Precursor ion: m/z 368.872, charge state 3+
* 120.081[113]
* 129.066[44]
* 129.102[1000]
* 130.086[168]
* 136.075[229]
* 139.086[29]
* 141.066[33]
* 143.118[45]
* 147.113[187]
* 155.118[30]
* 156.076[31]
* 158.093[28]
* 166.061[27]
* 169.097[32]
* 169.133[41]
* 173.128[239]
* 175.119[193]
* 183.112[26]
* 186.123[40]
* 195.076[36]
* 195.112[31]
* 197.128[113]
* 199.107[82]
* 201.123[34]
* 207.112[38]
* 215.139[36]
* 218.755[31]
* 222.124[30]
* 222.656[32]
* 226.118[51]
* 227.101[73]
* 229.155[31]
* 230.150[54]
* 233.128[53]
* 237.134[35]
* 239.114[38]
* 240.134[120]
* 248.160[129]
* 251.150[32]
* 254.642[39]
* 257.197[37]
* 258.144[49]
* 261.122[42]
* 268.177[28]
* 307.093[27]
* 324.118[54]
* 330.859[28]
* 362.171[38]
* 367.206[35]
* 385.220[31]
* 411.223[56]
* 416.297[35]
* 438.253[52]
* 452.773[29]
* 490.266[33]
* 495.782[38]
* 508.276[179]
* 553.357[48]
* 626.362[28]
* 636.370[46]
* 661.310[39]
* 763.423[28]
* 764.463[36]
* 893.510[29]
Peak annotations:
y1 +K	147.113
y2 +T	248.160
y3 +Y	411.223
y4 +P	508.276
y4 2+	254.642
y5 +K	636.370
y6 +K	764.463
y7 +E	893.510
y8 2+ +P	495.782
y8 3+	330.859
y1-H2O	129.102
y1-NH3	130.086
y2-H2O	230.150
y4-H2O	490.266
y7-H2O 2+	438.253
b2-NH3	195.076
b3-NH3	324.118
b4-H2O 2+	226.118
internal PYT	362.171
imm Y	136.075
Proposed sequence: NPEKKPYTK
Estimated confidence: 0.99
Modifications: none; Formula: C50H81N13O15; Backbone bonds with an ion: 8 of 8; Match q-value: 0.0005; Residues whose order the peaks leave open: none

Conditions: Peptides were generated by digestion with trypsin. The instrument was Q Exactive, and the fragmentation method was HCD.